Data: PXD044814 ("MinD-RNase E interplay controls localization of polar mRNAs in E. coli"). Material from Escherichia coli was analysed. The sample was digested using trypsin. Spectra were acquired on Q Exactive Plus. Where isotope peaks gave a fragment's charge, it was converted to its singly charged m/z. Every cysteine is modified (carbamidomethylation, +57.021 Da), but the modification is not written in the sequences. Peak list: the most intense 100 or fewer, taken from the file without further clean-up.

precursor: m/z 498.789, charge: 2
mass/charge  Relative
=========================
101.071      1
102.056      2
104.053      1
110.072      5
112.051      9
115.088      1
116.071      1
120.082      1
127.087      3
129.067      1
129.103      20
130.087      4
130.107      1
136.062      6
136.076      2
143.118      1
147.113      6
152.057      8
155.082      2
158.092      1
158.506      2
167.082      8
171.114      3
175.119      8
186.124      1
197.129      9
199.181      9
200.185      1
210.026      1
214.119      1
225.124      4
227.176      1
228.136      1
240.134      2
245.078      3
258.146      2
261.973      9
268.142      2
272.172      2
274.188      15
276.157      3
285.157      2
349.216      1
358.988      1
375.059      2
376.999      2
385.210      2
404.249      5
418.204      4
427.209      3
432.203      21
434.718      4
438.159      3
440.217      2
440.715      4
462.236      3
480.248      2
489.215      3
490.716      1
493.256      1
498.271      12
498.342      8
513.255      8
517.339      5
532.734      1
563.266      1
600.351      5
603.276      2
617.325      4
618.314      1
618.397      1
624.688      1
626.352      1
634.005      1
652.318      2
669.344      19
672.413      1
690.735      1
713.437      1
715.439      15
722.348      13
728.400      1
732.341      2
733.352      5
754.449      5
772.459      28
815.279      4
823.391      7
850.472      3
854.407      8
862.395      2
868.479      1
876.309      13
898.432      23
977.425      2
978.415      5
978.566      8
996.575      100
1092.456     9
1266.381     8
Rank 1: [Gln->pyro-Glu]-QIGPTLKEK
Confidence: 0.99
Not ruled out: -
PTMs: cyclisation to pyroglutamate on the N-terminus
Molecular formula: C45H77N11O14
Calculated monoisotopic mass: 995.5651 Da
Bond coverage: 6 of 8
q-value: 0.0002
Protein: Glutathione synthetase (gshB, P58578)
Position in protein: 257-265
Neutral mass: 995.563 Da
Order not shown by the fragments: Q1-I2, P4-T5
Peaks accounted for: imm(Q) (101.071), imm(E) (102.056), y1-H2O (129.103), y1-NH3 (130.087), y1-H2O M+1 (130.107), y1 (147.113), a2 (197.129), b2 (225.124), y2-H2O (258.146), y2 (276.157), y6-H2O++ (349.216), y3 (404.249), b5-H2O (462.236), b5 (480.248), y4 (517.339), y6 (715.439), y7-H2O (754.449), y7 (772.459), b8 (850.472), prec (996.575)